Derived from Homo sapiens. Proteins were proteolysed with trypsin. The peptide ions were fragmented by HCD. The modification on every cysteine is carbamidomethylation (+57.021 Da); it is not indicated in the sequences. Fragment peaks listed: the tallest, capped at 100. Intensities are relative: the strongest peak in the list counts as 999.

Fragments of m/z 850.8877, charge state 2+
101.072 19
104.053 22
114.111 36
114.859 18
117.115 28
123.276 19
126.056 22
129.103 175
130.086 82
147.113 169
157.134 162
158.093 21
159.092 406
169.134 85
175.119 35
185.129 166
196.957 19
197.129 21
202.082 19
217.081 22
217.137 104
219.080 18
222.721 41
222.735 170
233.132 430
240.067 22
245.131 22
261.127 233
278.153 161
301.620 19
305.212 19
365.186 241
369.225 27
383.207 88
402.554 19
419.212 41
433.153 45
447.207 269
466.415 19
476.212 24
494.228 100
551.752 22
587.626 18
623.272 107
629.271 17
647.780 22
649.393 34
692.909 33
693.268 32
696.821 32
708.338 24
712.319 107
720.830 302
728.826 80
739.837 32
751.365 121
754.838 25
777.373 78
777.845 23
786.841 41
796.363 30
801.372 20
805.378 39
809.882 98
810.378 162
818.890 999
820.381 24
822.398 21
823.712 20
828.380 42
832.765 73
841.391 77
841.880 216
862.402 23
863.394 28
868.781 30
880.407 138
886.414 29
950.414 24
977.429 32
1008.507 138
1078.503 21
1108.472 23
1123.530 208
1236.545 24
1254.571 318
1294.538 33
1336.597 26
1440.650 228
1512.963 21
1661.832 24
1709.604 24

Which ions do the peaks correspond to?
| m/z | ion |
|---|---|
| 147.113 | y1 |
| 278.153 | y2 |
| 365.186 | y3 |
| 494.228 | y4 |
| 623.272 | y5 |
| 751.365 | y6 |
| 880.407 | y7 |
| 1008.507 | y8 |
| 1123.530 | y9 |
| 1254.571 | y10 |
| 1440.650 | y11 |
| 720.830 | y11^2 |
| 777.373 | y12^2 |
| 261.127 | b2 |
| 447.207 | b3 |
| 693.268 | b5 |
| 950.414 | b7 |
| 1078.503 | b8 |
| 1336.597 | b10 |
| 712.319 | b11^2 |
| 129.103 | y1-H2O |
| 130.086 | y1-NH3 |
| 862.402 | y7-H2O |
| 197.129 | b2-CH4SO |
| 383.207 | b3-CH4SO |
| 886.414 | b7-CH4SO |
| 233.132 | a2 |
| 419.212 | a3 |
| 818.890 | p-CH4SO^2 |
| 841.880 | p-H2O^2 |
| 217.081 | int. ES |
| 219.080 | int. SM |
| 433.153 | int. WMD |
| 104.053 | imm M |
| 159.092 | imm W |

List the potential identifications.
M[Oxidation]LWMDKEKEESMK, probability 99%

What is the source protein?
Putative dehydrogenase/reductase SDR family member 4-like 1 (DHRS4L1, P0CG22), residues 225 to 237; number of other genes with the same peptide: 1.

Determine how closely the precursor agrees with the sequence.
By calculation the m/z is 850.8883, which means an error of -0.6 ppm.

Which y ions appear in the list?
y1, y2, y3, y4, y5, y6, y7, y8, y9, y10, y11 and y12.

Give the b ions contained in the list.
b2, b3, b5, b7, b8, b10 and b11.